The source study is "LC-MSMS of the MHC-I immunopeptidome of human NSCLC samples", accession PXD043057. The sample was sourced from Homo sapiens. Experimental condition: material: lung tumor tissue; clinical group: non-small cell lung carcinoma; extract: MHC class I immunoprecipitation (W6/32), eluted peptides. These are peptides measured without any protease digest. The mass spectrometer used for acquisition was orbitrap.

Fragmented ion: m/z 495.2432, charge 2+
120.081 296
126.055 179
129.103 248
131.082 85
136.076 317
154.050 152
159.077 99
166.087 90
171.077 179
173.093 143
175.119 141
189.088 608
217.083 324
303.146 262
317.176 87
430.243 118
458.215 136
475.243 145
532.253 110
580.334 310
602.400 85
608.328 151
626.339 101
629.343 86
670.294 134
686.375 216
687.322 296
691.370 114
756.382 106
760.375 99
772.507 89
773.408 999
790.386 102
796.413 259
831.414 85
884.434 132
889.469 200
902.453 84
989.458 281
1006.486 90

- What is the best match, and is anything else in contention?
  {"SESGLRGHF": "almost certain, 99%"}

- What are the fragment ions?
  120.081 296 Imm-F
126.055 179 ?
129.103 248 ?
131.082 85 ?
136.076 317 ?
154.050 152 ?
159.077 99 ?
166.087 90 y1
171.077 179 ?
173.093 143 ?
175.119 141 ?
189.088 608 a2
217.083 324 b2
303.146 262 y2
317.176 87 ?
430.243 118 ?
458.215 136 ?
475.243 145 ?
532.253 110 ?
580.334 310 ?
602.400 85 ?
608.328 151 ?
626.339 101 ?
629.343 86 ?
670.294 134 ?
686.375 216 y6
687.322 296 ?
691.370 114 ?
756.382 106 y7-NH3
760.375 99 ?
772.507 89 ?
773.408 999 y7
790.386 102 ?
796.413 259 ?
831.414 85 ?
884.434 132 y8-H2O
889.469 200 ?
902.453 84 y8
989.458 281 ?
1006.486 90 ?

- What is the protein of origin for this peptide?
  Heterogeneous nuclear ribonucleoprotein A0 (HNRNPA0, Q13151), residues 19 to 27.

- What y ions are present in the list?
  y1, y2, y6, y7 and y8.

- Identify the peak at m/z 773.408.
  The ion y7 gives the peak at m/z 773.408; it corresponds to the last 7 residues (SGLRGHF), charge 1+.